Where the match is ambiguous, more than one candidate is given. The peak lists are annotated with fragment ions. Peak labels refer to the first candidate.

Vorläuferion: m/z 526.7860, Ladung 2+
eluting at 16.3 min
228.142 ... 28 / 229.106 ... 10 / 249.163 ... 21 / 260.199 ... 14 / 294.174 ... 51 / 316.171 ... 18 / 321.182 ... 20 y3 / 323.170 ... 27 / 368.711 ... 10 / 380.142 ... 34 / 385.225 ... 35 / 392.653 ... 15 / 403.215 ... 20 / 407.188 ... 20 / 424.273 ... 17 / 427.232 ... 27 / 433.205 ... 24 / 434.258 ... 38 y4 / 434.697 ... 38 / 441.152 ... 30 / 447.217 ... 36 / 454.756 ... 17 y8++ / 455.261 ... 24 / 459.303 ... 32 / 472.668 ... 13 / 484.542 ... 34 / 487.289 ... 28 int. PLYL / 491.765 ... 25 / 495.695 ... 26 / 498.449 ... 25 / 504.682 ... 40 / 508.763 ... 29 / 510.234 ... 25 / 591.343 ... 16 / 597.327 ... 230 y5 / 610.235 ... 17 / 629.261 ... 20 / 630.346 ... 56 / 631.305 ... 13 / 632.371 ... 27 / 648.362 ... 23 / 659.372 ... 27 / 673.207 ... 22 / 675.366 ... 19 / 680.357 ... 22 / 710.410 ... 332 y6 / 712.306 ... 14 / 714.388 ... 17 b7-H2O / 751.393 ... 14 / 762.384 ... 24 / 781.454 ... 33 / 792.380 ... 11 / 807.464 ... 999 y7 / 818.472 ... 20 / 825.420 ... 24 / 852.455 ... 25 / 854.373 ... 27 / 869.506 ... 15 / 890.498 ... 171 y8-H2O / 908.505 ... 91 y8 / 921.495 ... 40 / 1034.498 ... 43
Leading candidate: GSTPLYLSSK
Certainty: 99%
Next best: none in contention
Modifications: none; Calculated monoisotopic mass: 1051.5550 Da; Precursor mass error: +2.3 ppm; Explained intensity: 60%; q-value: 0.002; Order not shown by the fragments: G1-S2, S8-K10

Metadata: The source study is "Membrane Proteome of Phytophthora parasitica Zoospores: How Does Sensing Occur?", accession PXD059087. Sample source (organism): Phytophthora nicotianae. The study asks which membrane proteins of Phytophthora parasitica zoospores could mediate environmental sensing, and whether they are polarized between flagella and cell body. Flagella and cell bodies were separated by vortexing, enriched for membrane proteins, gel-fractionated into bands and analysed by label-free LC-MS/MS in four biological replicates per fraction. Flagella and cell bodies separated, membrane proteins enriched (Mem-PER kit), SDS-PAGE gel bands trypsin-digested, C18 desalted; nanoElute C18 Aurora column, timsTOF Pro, positive DDA-PASEF, PEAKS label-free quantification. The sample: material: zoospore cell body membrane fraction; time: zoospore stage; medium: V8 liquid medium, then 2% water agar for 7 days, zoospores released in water; extract: membrane-enriched (Mem-PER), SDS-PAGE gel band in-gel tryptic digest. Digestion of the proteins employed trypsin. The instrument was timsTOF Pro.